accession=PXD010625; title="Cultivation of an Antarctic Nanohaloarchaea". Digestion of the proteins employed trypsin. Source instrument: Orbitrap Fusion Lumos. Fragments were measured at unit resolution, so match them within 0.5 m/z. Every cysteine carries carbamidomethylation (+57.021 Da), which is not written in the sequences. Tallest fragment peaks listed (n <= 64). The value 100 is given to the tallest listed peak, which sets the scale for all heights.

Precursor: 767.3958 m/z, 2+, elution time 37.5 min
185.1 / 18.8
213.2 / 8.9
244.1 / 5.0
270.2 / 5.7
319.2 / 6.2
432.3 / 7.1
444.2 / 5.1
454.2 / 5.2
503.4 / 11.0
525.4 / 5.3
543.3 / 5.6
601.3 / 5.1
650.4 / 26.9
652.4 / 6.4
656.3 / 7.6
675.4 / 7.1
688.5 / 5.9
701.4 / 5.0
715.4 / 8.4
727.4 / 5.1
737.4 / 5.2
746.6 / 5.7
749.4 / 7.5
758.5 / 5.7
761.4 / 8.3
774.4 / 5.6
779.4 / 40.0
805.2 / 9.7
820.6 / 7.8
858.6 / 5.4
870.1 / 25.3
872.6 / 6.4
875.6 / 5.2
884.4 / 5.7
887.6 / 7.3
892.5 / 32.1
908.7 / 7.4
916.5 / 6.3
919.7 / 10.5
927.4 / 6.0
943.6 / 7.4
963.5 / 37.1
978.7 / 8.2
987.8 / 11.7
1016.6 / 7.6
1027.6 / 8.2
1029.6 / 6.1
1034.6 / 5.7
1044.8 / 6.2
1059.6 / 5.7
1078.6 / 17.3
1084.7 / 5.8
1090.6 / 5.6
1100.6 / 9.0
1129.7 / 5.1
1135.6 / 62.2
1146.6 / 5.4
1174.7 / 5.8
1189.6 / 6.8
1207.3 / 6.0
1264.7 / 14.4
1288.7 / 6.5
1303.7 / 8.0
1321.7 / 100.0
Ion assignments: 1321.7 [y13]; 1135.6 [y11]; 779.4 [y7]; 963.5 [y9]; 892.5 [y8]; 650.4 [y6]; 185.1 [a2]; 1078.6 [y10]; 1264.7 [y12]; 503.4 [y5]; 213.2 [b2]; 761.4 [y7-H2O]; 1303.7 [y13-H2O]; 432.3 [y4]; 319.2 [y3]; 1084.7 [b11-H2O]; 758.5 [prec-H2O++]; 270.2 [b3]; 884.4 [b9]; 543.3 [a6]; 737.4 [b8-H2O]; 875.6 [y8-NH3]; 727.4 [a8]
Putative IDs:
1. VLGEGDALEFALSGR, 0.99
Mods: none
Molecular formula: C67H108N18O23
Calculated mass: 1532.7835 Da
Mass error: -4.2 ppm
Bond coverage: 11 of 14
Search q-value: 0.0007
Neutral mass: 1532.777 Da